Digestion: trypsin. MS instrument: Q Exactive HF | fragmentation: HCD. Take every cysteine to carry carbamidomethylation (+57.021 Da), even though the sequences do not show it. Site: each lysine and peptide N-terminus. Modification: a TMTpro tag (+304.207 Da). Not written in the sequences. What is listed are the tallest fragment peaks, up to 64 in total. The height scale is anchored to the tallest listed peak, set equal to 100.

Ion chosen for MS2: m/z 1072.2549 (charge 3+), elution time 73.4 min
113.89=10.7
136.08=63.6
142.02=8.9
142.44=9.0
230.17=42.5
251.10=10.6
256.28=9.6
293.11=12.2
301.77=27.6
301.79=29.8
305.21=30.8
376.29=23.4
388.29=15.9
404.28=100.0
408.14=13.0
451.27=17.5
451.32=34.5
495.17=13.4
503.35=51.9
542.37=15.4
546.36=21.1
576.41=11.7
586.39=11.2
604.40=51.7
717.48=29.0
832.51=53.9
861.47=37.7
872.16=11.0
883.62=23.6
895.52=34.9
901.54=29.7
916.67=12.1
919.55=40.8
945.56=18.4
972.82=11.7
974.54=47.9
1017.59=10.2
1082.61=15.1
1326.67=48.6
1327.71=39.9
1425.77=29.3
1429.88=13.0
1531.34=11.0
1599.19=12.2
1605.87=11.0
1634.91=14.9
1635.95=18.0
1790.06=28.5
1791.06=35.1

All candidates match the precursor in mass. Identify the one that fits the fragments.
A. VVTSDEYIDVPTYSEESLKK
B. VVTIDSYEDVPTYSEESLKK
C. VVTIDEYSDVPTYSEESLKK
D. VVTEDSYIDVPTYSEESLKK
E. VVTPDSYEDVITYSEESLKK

Answer: B
b and y ion matches: 9 for A, 13 for B, 11 for C, 9 for D and 6 for E.

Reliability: almost certain, 99%
Assignments: 451.32 (y1), 883.62 (y2), 542.37 (y4++), 895.52 (y10++), 404.28 (b1), 503.35 (b2), 604.40 (b3), 717.48 (b4), 832.51 (b5), 919.55 (b6), 1082.61 (b7), 1326.67 (b9), 1425.77 (b10), 586.39 (b3-H2O), 901.54 (b6-H2O), 376.29 (a1), 576.41 (a3), 251.10 (internal SY), 293.11 (internal YE), 408.14 (internal YED), 495.17 (internal DSYE), 136.08 (immonium Y), 305.21 (cleaved tag)